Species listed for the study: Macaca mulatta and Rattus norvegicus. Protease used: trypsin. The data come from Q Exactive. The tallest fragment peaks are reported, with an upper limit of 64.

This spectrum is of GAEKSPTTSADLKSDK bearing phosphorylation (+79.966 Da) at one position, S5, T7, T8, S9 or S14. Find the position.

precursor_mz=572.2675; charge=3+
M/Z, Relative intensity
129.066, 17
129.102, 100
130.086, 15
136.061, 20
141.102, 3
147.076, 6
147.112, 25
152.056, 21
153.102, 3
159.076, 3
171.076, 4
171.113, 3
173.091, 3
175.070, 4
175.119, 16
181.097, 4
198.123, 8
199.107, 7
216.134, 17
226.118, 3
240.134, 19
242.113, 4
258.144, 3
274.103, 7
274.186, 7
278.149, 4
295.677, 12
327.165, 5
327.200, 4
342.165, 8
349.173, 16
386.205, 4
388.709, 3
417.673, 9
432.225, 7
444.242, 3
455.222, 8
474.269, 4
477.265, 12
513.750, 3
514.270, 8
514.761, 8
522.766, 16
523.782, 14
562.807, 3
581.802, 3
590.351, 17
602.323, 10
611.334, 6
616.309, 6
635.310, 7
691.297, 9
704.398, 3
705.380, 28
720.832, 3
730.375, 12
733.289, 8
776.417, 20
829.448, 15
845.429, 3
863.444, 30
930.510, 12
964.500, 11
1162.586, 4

The site turns out to be S5: GAEKS[+79.9663]PTTSADLKSDK. The evidence from y11 2+ at 581.802 and y11 at 1162.586 fits S5 and not T7. Placement on S5 fits y11 2+ at 581.802, y9 at 964.500 and y11 at 1162.586; placement on T8 does not. Ion evidence (y8 2+ at 432.225, y8 at 863.444 and y9 at 964.500) fits S5, not S9.

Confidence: 0.99
Annotated peaks: {"b2": 129.066, "y1-H2O": 129.102, "y1-NH3": 130.086, "y1": 147.112, "SAD internal": 274.103, "y5 2+": 295.677, "b7-H3PO4 2+": 327.165, "y3": 349.173, "b4": 386.205, "y7 2+": 388.709, "b8-H2O 2+": 417.673, "y8 2+": 432.225, "DLKS internal": 444.242, "b5-H3PO4": 455.222, "y4": 477.265, "y11 2+": 581.802, "y5": 590.351, "y12-H3PO4 2+": 616.309, "y6": 705.380, "y13-NH3 2+": 720.832, "b7-H2O": 733.289, "y7": 776.417, "y8-H2O": 845.429, "y8": 863.444, "y9": 964.500, "y11": 1162.586}